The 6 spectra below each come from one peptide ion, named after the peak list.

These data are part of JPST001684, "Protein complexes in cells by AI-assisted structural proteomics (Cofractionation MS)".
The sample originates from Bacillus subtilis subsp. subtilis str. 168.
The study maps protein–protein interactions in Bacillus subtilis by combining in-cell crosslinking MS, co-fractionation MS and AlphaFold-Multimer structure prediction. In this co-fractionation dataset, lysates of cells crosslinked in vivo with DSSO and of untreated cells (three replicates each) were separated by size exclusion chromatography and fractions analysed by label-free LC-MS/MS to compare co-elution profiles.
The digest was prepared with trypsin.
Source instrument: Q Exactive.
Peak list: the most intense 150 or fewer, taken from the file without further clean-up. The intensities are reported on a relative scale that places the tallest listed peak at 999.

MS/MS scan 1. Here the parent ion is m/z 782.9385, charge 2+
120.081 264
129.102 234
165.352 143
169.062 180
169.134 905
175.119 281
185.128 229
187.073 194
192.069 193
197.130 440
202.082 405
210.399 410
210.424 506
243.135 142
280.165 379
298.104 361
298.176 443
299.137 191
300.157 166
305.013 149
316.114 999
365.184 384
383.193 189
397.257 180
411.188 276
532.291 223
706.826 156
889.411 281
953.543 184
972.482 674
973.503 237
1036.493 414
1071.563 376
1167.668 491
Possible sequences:
  SNPVTITEAAALHIK (probable)
Formula: C69H117N19O22
Bond coverage: 5 of 14
Protein's organism: Bacillus subtilis
Fragment matches: {"129.10": "y1-H2O", "202.08": "b2", "299.14": "b3", "397.26": "y3", "953.54": "y9", "1167.67": "y11"}

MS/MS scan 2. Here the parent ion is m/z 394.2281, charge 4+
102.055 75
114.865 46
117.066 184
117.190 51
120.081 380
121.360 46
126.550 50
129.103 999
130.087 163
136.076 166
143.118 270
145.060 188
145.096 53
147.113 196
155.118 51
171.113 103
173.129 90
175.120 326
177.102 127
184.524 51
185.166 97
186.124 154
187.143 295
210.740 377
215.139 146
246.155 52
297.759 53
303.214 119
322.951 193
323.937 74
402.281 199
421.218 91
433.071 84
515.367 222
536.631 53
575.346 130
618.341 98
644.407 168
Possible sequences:
  SGVGKSETALELVKR (probable)
Formula: C67H120N20O23
Bond coverage: 6 of 14
Protein's organism: Bacillus subtilis
Fragment matches: {"102.06": "imm. E", "117.07": "a2", "145.06": "b2", "175.12": "y1", "303.21": "y2", "402.28": "y3", "515.37": "y4", "644.41": "y5"}

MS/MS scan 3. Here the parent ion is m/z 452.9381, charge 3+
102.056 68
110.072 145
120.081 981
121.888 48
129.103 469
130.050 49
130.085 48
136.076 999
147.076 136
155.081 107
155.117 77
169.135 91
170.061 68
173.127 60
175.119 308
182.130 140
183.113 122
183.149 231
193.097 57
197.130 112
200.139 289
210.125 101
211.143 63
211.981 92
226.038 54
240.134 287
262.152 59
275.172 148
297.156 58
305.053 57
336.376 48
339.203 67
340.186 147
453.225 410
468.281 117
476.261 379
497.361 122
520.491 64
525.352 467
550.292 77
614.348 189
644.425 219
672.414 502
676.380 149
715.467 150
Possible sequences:
  RLLAAFAPIEKQ (probable)
Formula: C63H105N17O16
Bond coverage: 5 of 11
Protein's organism: Bacillus subtilis
Fragment matches: {"102.06": "imm. E", "120.08": "imm. F", "130.05": "y1-NH3", "147.08": "y1", "275.17": "y2", "340.19": "int(PIE)", "468.28": "int(PIEK)", "525.35": "b5", "614.35": "y5", "644.43": "a6", "672.41": "b6"}

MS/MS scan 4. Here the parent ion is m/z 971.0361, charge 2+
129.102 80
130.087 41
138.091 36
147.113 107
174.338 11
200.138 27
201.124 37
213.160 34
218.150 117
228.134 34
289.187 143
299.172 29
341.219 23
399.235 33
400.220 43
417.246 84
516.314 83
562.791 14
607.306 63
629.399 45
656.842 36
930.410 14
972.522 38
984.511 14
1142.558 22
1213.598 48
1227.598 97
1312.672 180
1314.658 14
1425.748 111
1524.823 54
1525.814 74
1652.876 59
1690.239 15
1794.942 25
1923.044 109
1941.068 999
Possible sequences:
  EVEEALRESVAVIVQAAK (probable)
Formula: C84H145N23O29
Bond coverage: 8 of 17
Protein's organism: Bacillus subtilis
Fragment matches: {"129.10": "y1-H2O", "130.09": "y1-NH3", "147.11": "y1", "200.14": "y2-H2O", "201.12": "a2", "213.16": "int(VI)", "218.15": "y2", "228.13": "int(VQ)", "289.19": "y3", "299.17": "int(VQA)", "341.22": "int(IVQ)", "399.24": "y4-H2O", "400.22": "y4-NH3", "417.25": "y4", "516.31": "y5", "562.79": "b10-H2O(2+)", "607.31": "b11(2+)", "629.40": "y6", "656.84": "b12(2+)", "1142.56": "b10", "1213.60": "b11", "1312.67": "b12", "1425.75": "b13", "1524.82": "b14", "1525.81": "b14+i", "1652.88": "b15", "1794.94": "b17", "1941.07": "prec"}

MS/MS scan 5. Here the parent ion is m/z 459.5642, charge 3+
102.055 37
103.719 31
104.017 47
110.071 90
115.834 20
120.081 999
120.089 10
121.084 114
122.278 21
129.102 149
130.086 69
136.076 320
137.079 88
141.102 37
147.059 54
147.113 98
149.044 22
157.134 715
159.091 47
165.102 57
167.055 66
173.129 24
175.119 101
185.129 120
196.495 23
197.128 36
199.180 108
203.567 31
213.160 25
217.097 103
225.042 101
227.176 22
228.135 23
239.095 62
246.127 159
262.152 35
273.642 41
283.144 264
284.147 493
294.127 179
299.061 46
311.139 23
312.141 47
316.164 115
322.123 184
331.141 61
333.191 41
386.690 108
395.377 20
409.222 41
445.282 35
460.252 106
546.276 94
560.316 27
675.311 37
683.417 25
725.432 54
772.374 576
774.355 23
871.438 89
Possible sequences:
  AIFC[+71.0371]VPEHFSR (probable)
Protein's organism: Bacillus subtilis
Fragment matches: {"102.06": "imm. E", "110.07": "imm. H", "120.08": "imm. F", "121.08": "imm. F+i", "157.13": "a2", "175.12": "y1", "185.13": "b2", "197.13": "int(VP)", "262.15": "y2", "273.64": "y4(2+)", "294.13": "int(FC[+71.0371]-CO)", "322.12": "int(FC[+71.0371])", "386.69": "y6(2+)", "409.22": "y3", "546.28": "y4", "675.31": "y5", "772.37": "y6", "871.44": "y7"}

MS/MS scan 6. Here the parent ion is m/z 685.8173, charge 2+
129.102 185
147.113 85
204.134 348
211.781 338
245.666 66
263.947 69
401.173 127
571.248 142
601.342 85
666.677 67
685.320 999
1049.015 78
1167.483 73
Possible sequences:
  REDHEETNGVGK (probable)
Formula: C54H87N19O23
Bond coverage: 3 of 11
Protein's organism: Bacillus subtilis
Fragment matches: {"129.10": "y1-H2O", "147.11": "y1", "204.13": "y2", "401.17": "b3", "1167.48": "b10"}